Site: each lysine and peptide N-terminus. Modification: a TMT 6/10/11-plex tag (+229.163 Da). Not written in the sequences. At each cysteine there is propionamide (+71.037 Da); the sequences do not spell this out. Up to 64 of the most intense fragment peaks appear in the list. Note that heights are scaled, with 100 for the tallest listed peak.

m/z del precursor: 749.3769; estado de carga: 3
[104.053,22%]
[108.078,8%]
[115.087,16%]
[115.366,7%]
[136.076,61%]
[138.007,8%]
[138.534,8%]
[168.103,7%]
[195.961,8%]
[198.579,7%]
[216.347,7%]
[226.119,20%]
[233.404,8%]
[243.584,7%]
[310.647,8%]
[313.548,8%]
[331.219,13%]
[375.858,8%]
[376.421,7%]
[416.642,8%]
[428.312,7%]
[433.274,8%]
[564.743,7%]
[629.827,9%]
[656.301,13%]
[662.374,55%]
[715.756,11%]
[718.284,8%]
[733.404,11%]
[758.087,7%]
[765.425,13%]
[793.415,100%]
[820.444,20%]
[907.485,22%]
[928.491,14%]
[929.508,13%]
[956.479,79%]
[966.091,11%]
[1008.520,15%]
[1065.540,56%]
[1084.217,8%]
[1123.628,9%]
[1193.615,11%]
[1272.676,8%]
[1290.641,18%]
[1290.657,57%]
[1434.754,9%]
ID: TPSFMYPQGTSSSQMVLR
Probability: 99%
Next best: none found
Protein: Neurofascin (Nfasc, Q810U3) | Taxon: Mus musculus | Observed mass: 2245.109 Da | Order not fixed by the main ion series: P2-F4, P7-Q8, T10-S11, S13-R18
Peak labels:
[104.053,22%] (M immonium)
[108.078,8%] (?)
[115.087,16%] (?)
[115.366,7%] (?)
[136.076,61%] (Y immonium)
[138.007,8%] (?)
[138.534,8%] (?)
[168.103,7%] (?)
[195.961,8%] (?)
[198.579,7%] (?)
[216.347,7%] (?)
[226.119,20%] (internal PQ)
[233.404,8%] (?)
[243.584,7%] (?)
[310.647,8%] (?)
[313.548,8%] (?)
[331.219,13%] (b1)
[375.858,8%] (?)
[376.421,7%] (?)
[416.642,8%] (?)
[428.312,7%] (?)
[433.274,8%] (?)
[564.743,7%] (?)
[629.827,9%] (?)
[656.301,13%] (?)
[662.374,55%] (b4)
[715.756,11%] (?)
[718.284,8%] (?)
[733.404,11%] (y6)
[758.087,7%] (?)
[765.425,13%] (a5)
[793.415,100%] (b5)
[820.444,20%] (y7)
[907.485,22%] (?)
[928.491,14%] (?)
[929.508,13%] (?)
[956.479,79%] (b6)
[966.091,11%] (?)
[1008.520,15%] (y9)
[1065.540,56%] (y10)
[1084.217,8%] (?)
[1123.628,9%] (?)
[1193.615,11%] (?)
[1272.676,8%] (?)
[1290.641,18%] (y12)
[1290.657,57%] (?)
[1434.754,9%] (?)

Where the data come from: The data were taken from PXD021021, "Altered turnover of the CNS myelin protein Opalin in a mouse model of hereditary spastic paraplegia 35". The sample derives from Mus musculus. The peptides come from proteins digested with trypsin. Source instrument: LTQ Orbitrap Velos. Fragment m/z values are singly charged equivalents where a charge could be assigned, and as recorded otherwise.